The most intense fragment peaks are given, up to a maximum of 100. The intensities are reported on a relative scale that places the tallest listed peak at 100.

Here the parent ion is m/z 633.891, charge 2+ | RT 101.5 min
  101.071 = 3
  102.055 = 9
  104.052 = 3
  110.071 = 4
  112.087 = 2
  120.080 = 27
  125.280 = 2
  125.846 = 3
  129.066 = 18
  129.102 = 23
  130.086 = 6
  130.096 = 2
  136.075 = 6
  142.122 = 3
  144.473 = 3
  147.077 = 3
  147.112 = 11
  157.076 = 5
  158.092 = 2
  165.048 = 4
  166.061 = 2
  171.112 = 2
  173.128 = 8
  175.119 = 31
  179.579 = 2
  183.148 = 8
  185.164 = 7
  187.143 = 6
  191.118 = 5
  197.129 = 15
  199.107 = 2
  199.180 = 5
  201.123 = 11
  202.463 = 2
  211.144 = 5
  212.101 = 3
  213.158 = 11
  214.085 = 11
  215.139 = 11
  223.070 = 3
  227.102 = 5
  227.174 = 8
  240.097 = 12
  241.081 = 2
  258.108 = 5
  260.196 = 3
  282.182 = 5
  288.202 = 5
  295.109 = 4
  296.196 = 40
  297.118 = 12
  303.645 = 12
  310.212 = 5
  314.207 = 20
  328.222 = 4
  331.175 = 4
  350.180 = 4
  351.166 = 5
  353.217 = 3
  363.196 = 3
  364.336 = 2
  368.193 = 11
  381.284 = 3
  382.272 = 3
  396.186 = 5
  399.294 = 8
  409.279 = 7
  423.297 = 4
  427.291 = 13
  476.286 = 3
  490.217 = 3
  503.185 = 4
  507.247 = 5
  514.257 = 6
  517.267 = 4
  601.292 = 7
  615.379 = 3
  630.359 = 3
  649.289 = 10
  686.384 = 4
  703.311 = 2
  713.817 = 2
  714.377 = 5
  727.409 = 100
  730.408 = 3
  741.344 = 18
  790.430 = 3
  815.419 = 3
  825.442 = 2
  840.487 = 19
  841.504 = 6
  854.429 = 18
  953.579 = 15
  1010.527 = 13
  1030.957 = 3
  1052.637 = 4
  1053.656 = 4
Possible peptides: {"LTVLLPLAAAER": "almost certain, 99%"}
Molecular formula: C58H103N15O16
Share of listed intensity explained: 41%
From protein: Chondroitin sulfate synthase 2 (CHPF, Q8IZ52)
Protein positions: 508-519
Annotated peaks:
727.409 → y7+
296.196 → b3-H2O+
175.119 → y1+
314.207 → b3+
840.487 → y8+
953.579 → y9+
197.129 → b2-H2O+
427.291 → b4+
215.139 → b2+
102.055 → imm. E
399.294 → a4+
409.279 → b4-H2O+
187.143 → a2+
282.182 → int(PLA)
423.297 → int(VLLP)
517.267 → y5+
1052.637 → y10+
353.217 → int(PLAA)
630.359 → y6+
158.092 → y1-NH3+
112.087 → imm. R-NH3

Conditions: Species listed for the study: Caenorhabditis elegans and Homo sapiens. Protease for the digest: trypsin. MS2 spectra: HCD, acquired on Q Exactive HF.